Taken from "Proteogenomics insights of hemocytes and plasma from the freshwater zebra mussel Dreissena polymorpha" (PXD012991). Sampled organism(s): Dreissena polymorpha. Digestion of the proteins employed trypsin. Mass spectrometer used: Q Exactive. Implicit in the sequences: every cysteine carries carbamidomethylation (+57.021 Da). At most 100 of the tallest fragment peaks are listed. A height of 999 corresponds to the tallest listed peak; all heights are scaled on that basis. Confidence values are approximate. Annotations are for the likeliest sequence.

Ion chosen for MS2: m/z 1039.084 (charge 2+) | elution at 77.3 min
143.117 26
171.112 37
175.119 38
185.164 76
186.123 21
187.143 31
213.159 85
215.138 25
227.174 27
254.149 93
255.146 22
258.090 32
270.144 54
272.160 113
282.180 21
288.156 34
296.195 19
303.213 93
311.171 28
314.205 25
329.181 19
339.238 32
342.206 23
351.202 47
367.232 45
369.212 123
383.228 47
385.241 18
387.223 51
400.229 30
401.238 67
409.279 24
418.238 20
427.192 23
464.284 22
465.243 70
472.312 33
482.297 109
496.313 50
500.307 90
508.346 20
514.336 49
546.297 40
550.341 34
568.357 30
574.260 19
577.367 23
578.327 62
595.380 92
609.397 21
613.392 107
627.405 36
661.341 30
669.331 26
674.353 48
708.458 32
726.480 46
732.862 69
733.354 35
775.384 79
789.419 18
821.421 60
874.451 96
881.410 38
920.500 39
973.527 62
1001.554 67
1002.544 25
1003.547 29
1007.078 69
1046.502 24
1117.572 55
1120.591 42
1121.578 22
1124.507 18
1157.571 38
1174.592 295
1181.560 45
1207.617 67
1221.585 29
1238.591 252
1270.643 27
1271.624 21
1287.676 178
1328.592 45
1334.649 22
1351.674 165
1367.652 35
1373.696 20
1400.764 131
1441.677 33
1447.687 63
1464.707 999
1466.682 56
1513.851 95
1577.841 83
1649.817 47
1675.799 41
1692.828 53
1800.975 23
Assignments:
a2 185.164
b2 213.159
int(ISS-H2O) 270.144
b3-H2O 282.180
int(ISS) 288.156
int(SIL-H2O) 296.195
y2 303.213
int(SIL) 314.205
b4-H2O 369.212
b4 387.223
y3-H2O 400.229
int(ISSI) 401.238
y3 418.238
a5 472.312
b5-H2O 482.297
b5 500.307
y4 546.297
b6-H2O 595.380
b6 613.392
y5 674.353
b7-H2O 708.458
b7 726.480
y13^2 789.419
y6 821.421
y7 920.500
precursor-CH4SO^2 1007.078
y9-CH4SO 1117.572
y10-CH4SO 1174.592
y9 1181.560
y10-NH3 1221.585
y10 1238.591
y11-CH4SO 1287.676
y11-NH3 1334.649
y11 1351.674
y12-CH4SO 1400.764
b14-H2O 1513.851
y13 1577.841
Rank 1: VISSILLLGNM[Oxidation]VFQQDRK (90%)
Chemical formula: C92H157N25O27S; Calculated monoisotopic mass: 2076.1401 Da; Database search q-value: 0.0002; From protein: Myosin motor domain-containing protein (DPMN_026642, A0A9D4RDQ0); Residues: 250-267; Species: Dreissena polymorpha; Precursor neutral mass: 2076.153 Da